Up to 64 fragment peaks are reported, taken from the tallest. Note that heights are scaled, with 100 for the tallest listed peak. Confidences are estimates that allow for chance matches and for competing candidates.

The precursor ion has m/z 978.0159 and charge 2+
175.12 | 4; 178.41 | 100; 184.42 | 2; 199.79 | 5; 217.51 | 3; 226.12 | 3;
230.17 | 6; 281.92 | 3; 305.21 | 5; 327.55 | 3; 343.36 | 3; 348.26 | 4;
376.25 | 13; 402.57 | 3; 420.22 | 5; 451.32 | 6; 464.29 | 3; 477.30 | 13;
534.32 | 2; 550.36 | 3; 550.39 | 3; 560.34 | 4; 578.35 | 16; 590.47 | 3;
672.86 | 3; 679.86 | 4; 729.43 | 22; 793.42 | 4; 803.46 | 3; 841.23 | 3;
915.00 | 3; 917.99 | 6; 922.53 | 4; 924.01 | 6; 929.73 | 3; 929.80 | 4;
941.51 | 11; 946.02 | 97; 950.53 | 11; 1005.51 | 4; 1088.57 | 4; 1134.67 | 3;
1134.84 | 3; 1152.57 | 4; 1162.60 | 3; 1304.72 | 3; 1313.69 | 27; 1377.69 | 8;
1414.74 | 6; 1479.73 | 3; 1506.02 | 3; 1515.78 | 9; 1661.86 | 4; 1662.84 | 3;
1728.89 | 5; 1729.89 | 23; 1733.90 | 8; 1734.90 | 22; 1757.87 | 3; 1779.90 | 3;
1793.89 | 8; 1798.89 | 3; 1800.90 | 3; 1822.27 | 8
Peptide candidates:
1) [TMTpro]-ATTPQFPDM[Oxidation]ILSASR, secure
Precursor error: +0.9 ppm
Share of listed intensity explained: 50%
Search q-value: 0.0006
Observed mass: 1954.017 Da
Termini: one end was not made by the enzyme
Residues whose order the peaks leave open: P4-Q5, P7-D8, M9-L11, S12-S14
Peak annotations: parent-CH4SO++ (946.02), y12-CH4SO (1313.69), y7-CH4SO (729.43), b3 (578.35), b1 (376.25), b2 (477.30), y9-CH4SO (941.51), b6 (950.53), y14-CH4SO (1515.78), y12 (1377.69), y13-CH4SO (1414.74), whole tag (305.21), y4 (420.22), y10-CH4SO (1088.57), y9 (1005.51), a6 (922.53), y7 (793.42), b3-H2O (560.34), y1 (175.12), y10 (1152.57), a1 (348.26), b8 (1162.60), b5 (803.46), a3 (550.36)

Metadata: Derived from Homo sapiens. Recorded for this sample: strain: HCT116; material: cell lysate; extract: soluble fraction after 48-58 °C heat gradient; multiplexed treatments: water control, O-acetyl-ADP-ribose, ADP-ribose, nicotinamide, NAD, AMP (1 mM each). The digestion used trypsin. Recorded with HCD fragmentation (instrument: Orbitrap Fusion Lumos).